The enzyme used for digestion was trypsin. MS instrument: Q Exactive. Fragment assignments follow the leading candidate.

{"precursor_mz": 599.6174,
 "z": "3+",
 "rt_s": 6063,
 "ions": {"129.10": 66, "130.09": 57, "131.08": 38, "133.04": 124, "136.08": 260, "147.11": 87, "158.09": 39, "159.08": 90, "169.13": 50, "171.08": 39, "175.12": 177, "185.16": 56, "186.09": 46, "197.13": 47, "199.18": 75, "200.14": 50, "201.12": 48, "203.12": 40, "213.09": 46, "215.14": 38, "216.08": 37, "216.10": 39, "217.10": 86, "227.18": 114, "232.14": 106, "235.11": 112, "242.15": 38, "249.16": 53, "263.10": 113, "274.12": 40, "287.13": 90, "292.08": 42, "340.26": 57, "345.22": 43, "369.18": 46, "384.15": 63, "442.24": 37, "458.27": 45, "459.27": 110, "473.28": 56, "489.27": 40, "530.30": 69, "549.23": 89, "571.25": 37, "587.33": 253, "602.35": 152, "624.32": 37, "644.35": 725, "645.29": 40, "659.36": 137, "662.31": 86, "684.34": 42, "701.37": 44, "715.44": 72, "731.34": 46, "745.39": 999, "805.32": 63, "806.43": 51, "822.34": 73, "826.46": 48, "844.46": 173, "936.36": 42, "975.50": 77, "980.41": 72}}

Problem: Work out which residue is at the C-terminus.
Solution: R, that is, arginine.

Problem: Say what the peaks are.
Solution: 131.08 TG-CO internal | 133.04 C(cam) immonium | 158.09 y1-NH3 | 159.08 TG internal | 175.12 y1 | 186.09 AN internal | 201.12 VT internal | 216.10 TGG internal | 232.14 y2 | 235.11 a2 | 263.10 b2 | 274.12 LC[Carbamidomethyl] internal | 287.13 TAN internal | 292.08 C[Carbamidomethyl]M internal | 345.22 y3 | 442.24 y4-NH3 | 459.27 y4 | 530.30 y5 | 549.23 b5 | 587.33 y6 | 644.35 y7 | 645.29 b6-NH3 | 662.31 b6 | 745.39 y8 | 805.32 b7-NH3 | 822.34 b7 | 826.46 y9-H2O | 844.46 y9 | 936.36 b8-NH3 | 975.50 y10

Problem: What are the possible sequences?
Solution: FDTANLC[Carbamidomethyl]MVTGGANLGR, probability 99%

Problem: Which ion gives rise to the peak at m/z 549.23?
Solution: The ion b5 gives the peak at m/z 549.23; it corresponds to the first 5 residues (FDTAN), charge 1+.